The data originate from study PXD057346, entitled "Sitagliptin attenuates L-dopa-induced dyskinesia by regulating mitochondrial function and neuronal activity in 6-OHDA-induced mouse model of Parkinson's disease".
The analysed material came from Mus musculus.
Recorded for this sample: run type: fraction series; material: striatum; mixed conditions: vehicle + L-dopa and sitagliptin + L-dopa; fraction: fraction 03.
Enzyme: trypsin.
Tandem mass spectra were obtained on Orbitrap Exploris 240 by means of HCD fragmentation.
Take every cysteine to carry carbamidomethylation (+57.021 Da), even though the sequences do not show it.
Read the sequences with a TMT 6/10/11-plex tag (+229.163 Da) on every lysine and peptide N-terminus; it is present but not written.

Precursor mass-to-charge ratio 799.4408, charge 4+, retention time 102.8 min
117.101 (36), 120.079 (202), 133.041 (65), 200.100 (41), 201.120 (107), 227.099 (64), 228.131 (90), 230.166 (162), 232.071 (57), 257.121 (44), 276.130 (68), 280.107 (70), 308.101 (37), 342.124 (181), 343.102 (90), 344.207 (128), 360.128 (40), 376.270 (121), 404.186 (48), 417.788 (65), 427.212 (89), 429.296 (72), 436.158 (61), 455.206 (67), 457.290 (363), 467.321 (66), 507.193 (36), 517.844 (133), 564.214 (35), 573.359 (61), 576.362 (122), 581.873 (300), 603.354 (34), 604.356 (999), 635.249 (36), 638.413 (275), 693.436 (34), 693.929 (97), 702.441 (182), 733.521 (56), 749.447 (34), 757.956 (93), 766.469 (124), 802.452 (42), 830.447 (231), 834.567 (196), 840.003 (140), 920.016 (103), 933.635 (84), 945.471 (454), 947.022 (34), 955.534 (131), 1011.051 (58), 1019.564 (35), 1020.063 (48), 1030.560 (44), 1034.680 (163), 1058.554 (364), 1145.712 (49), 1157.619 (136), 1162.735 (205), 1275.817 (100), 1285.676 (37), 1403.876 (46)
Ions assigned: 120.079 immonium F; 133.041 immonium C(cam); 200.100 internal QA; 201.120 internal TV; 227.099 internal PE; 228.131 internal VQ; 230.166 cleaved tag; 232.071 internal AC; 257.121 internal QQ; 276.130 internal FQ; 280.107 internal CF-CO; 308.101 internal CF; 342.124 internal PEN[Deamidated]; 344.207 b1; 360.128 internal QAC; 376.270 y1; 404.186 internal FQQ; 417.788 y3++; 429.296 a2; 436.158 internal CFQ; 455.206 internal PEN[Deamidated]L; 457.290 b2; 467.321 y4++; 507.193 internal QACF; 517.844 y5++; 564.214 internal CFQQ; 573.359 y6-NH3++; 576.362 a3; 581.873 y6++; 604.356 b3; 638.413 y7++; 693.436 y8-H2O++; 693.929 y8-NH3++; 702.441 y8++; 733.521 y2; 757.956 y9-NH3++; 766.469 y9++; 802.452 a5; 830.447 b5; 834.567 y3; 840.003 y10++; 920.016 y11++; 933.635 y4; 945.471 b6; 947.022 y12-NH3++; 955.534 y12++; 1011.051 y13-NH3++; 1019.564 y13++; 1020.063 y13++ isotope; 1030.560 a7; 1034.680 y5; 1058.554 b7; 1145.712 y6-NH3; 1157.619 b8; 1162.735 y6; 1275.817 y7; 1285.676 b9; 1403.876 y8
Top hit: NLFPEN[Deamidated]LVQACFQQIQTVTKK
Match probability: 99%
Alternative assignments: none
Modified residues: deamidation on N6 | Formula: C136[13C]12H239N32[15N]3O40S | Monoisotopic mass: 3193.7778 Da | Explained intensity: 96% | Protein match: Excitatory amino acid transporter 2 (Slc1a2, P43006) | Position in protein: 174-194 | Residues the ladder does not order: P4-E5